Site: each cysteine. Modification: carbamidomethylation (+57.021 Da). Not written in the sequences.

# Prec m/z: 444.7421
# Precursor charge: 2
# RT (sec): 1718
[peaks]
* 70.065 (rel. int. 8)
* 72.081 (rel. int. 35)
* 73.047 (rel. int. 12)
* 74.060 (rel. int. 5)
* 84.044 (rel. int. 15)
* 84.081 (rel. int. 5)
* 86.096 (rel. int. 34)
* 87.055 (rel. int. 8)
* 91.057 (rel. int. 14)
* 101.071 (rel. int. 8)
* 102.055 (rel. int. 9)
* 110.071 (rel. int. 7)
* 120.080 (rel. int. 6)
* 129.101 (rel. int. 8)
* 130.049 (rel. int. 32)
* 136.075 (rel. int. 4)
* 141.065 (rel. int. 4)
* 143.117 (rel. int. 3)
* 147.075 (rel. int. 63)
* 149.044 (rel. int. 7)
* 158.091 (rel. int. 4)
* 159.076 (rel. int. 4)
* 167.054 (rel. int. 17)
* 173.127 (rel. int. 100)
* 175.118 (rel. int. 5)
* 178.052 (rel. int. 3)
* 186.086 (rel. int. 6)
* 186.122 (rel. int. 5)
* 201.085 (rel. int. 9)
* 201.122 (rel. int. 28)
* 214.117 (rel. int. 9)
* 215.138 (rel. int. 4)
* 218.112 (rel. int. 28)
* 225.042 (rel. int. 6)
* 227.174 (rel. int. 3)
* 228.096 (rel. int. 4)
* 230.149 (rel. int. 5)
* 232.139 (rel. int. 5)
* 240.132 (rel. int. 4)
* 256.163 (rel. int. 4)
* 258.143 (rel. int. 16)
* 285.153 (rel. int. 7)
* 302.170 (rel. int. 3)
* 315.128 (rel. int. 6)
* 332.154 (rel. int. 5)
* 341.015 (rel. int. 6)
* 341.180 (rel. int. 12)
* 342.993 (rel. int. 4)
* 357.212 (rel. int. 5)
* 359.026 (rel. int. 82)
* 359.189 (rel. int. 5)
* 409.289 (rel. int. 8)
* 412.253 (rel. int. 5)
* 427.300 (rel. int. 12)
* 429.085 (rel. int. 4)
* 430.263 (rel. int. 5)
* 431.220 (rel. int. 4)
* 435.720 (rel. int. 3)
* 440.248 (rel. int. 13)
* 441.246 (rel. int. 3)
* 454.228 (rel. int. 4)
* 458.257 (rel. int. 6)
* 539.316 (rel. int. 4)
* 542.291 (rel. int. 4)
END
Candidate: SLTGVVNAQ [0.99]
Chemical formula: C37H65N11O14 | Mass error: -1.8 ppm | Bonds covered: 7 of 8 | Species: Homo sapiens | Termini: one end was not made by the enzyme
Peak labels: 72.081 = imm. V | 74.060 = imm. T | 84.044 = imm. Q-NH3 | 86.096 = imm. L/I | 87.055 = imm. N | 101.071 = imm. Q | 130.049 = y1-NH3 | 141.065 = internal TG-H2O | 147.075 = y1 | 158.091 = internal NA-CO | 159.076 = internal TG | 173.127 = a2 | 186.086 = internal NA | 186.122 = internal VN-CO | 201.085 = y2-NH3 | 201.122 = b2 | 214.117 = internal VN | 215.138 = internal LT | 218.112 = y2 | 240.132 = internal TGV-H2O | 256.163 = internal GVV | 258.143 = internal TGV | 285.153 = internal VNA | 302.170 = b3 | 315.128 = y3-NH3 | 332.154 = y3 | 341.180 = b4-H2O | 357.212 = internal TGVV | 359.189 = b4 | 430.263 = a5 | 431.220 = y4 | 440.248 = b5-H2O | 458.257 = b5 | 539.316 = b6-H2O

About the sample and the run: Sample from Homo sapiens. Recorded for this sample: strain: HepG2; material: cell lysate; genotype: stable expression of FLAG-tagged CAD; treatment: pull-down with bait FLAG-CAD; extract: anti-FLAG M2 affinity purification, on-bead tryptic digest. Protease for the digest: trypsin. Instrument = Q Exactive; fragmentation = HCD.